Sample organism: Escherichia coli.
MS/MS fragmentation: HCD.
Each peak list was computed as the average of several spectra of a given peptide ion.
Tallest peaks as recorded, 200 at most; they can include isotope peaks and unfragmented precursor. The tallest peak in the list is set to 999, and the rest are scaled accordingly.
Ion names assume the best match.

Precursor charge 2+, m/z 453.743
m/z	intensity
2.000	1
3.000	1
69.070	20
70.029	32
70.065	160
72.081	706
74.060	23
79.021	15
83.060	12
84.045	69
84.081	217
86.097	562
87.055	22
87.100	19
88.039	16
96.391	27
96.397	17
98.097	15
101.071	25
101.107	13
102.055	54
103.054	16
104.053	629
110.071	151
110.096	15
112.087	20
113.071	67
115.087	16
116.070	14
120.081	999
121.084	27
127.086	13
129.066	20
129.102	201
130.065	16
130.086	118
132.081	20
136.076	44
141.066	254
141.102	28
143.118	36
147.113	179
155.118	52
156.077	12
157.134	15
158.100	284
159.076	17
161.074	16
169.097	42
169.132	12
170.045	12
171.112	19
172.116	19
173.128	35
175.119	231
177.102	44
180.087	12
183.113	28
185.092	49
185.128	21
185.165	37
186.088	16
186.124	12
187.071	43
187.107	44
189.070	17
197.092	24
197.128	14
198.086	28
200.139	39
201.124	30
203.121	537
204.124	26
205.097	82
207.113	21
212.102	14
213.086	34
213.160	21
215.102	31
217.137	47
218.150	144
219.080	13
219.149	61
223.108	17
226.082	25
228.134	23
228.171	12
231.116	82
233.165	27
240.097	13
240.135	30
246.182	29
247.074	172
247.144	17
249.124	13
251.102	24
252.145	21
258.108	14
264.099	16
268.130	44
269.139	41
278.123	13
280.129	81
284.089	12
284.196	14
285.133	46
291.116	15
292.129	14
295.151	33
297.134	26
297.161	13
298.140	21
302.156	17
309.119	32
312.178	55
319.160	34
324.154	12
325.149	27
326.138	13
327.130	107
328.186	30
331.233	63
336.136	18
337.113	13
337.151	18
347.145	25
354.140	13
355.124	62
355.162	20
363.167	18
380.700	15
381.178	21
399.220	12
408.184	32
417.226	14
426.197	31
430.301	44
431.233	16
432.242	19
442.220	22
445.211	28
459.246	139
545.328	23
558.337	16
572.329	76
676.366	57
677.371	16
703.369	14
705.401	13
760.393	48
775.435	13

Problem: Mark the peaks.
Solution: {"147.113": "y1 +K", "218.150": "y2 +A", "331.233": "y3 +I", "430.301": "y4 +V", "545.328": "y5 +D", "676.366": "y6 +M", "775.435": "y7 +V", "231.116": "b2 +MV", "129.102": "y1-H2O", "130.086": "y1-NH3", "200.139": "y2-H2O", "201.124": "y2-NH3", "203.121": "a2", "284.196": "int(VIA)", "328.186": "int(DVI)", "399.220": "int(DVIA)", "445.211": "int(VMDV)", "72.081": "immonium V", "84.081": "immonium K-NH3", "86.097": "immonium L/I", "88.039": "immonium D", "101.107": "immonium K", "104.053": "immonium M", "87.100": "immonium L/I iso1", "204.124": "a2 iso1", "677.371": "y6 iso1"}

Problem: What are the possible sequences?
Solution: MVMDVIAK
Match confidence: 0.99
Runners-up: none close